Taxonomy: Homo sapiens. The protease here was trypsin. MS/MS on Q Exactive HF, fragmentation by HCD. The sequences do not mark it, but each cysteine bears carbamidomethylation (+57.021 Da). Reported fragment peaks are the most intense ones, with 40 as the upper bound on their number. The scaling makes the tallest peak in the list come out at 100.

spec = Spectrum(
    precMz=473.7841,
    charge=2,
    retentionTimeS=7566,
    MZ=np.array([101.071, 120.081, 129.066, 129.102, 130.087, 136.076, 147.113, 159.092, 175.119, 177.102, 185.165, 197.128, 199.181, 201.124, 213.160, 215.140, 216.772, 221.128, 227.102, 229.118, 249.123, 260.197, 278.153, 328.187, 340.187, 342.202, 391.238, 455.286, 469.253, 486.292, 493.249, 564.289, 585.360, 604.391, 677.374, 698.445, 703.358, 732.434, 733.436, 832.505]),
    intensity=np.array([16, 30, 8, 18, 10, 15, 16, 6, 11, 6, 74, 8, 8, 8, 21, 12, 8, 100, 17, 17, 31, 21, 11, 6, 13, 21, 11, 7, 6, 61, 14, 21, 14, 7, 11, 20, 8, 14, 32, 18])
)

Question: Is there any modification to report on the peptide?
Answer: No modification to report.

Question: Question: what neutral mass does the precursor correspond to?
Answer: 945.554 Da, where the mass equals 2 times (m/z − 1.00728).

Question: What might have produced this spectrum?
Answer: TFLVPEIK - 0.99

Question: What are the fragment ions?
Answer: 147.113 = y1, 260.197 = y2, 486.292 = y4, 585.360 = y5, 698.445 = y6, 249.123 = b2, 129.102 = y1-H2O, 130.087 = y1-NH3, 221.128 = a2, 185.165 = internal-LV-CO, 197.128 = internal-VP, 213.160 = internal-LV, 227.102 = internal-PE, 340.187 = internal-PEI, 120.081 = imm F

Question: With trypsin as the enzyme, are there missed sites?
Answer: None present.

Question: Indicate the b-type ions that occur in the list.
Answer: b2.